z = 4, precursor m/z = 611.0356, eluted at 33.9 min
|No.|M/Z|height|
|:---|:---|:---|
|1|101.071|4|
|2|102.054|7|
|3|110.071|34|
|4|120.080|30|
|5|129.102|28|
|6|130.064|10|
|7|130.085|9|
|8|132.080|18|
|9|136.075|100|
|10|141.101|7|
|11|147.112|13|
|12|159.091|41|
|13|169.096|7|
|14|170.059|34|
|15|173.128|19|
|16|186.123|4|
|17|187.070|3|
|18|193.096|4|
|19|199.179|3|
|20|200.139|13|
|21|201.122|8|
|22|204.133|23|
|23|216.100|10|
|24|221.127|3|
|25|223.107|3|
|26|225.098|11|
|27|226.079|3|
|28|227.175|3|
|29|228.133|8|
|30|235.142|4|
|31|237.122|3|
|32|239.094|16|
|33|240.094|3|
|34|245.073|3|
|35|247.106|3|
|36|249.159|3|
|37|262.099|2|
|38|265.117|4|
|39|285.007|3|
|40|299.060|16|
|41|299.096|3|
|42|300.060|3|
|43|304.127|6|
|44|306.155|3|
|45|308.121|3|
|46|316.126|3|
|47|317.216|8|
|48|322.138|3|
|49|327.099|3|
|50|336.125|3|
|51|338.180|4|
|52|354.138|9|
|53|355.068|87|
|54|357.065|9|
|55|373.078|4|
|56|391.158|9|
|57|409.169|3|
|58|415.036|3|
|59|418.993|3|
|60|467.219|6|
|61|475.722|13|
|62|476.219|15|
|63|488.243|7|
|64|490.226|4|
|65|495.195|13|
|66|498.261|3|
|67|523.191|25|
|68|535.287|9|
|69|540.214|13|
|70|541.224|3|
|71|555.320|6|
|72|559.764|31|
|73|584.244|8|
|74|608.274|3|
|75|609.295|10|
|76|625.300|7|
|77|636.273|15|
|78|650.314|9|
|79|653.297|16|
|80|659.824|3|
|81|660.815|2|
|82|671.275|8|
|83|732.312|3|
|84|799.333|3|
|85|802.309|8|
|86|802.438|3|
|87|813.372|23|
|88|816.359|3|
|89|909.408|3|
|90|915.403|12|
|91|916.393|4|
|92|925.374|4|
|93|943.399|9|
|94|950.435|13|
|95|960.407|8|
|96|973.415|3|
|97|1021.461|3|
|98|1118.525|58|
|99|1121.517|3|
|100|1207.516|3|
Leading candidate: WESHIYSGYTVPAHYDSMIGK (prob. 0.99)
Monoisotopic mass: 2440.1158 Da
Backbone bonds with an ion: 16 of 20
Protein's organism: Vibrio cholerae
Order not shown by the fragments: W1-E2, S3-H4, S7-G8, S17-M18
Peaks accounted for:
147.11 → y1 +K
204.13 → y2 +G
317.22 → y3 +I
535.29 → y5 +SM
650.31 → y6 +D
813.37 → y7 +Y
950.44 → y8 +H
475.72 → y8^2
1021.46 → y9 +A
1118.53 → y10 +P
559.76 → y10^2
609.30 → y11^2 +V
659.82 → y12^2 +T
316.13 → b2 +WE
540.21 → b4 +SH
653.30 → b5 +I
816.36 → b6 +Y
960.41 → b8 +SG
636.27 → b16^3
129.10 → y1-H2O
130.09 → y1-NH3
186.12 → y2-H2O
141.10 → int(PA-CO)
169.10 → int(PA)
173.13 → int(TV-CO)
201.12 → int(TV)
225.10 → int(SH)
237.12 → int(YT-CO)
247.11 → int(YT-H2O)
265.12 → int(YT)
304.13 → int(GYT-H2O)
306.16 → int(PAH)
308.12 → int(YSG)
322.14 → int(GYT)
336.13 → int(ESH-H2O)
338.18 → int(SHI)
354.14 → int(ESH)
409.17 → int(SGYT)
467.22 → int(ESHI)
584.24 → int(PAHYD)
671.28 → int(PAHYDS)
102.05 → E immonium
110.07 → H immonium
136.08 → Y immonium
159.09 → W immonium

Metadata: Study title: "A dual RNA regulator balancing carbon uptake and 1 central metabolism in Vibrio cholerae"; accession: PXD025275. Taxon: Vibrio cholerae O1 biovar El Tor str. N16961. Experimental condition: material: cell lysate immunoprecipitate; genotype: wild type with empty vector control; treatment: anti-FLAG pull-down; medium: LB; time: mid-log phase. The peptides come from proteins digested with trypsin. The peptide ions were fragmented by HCD; the mass spectrometer was Q Exactive Plus.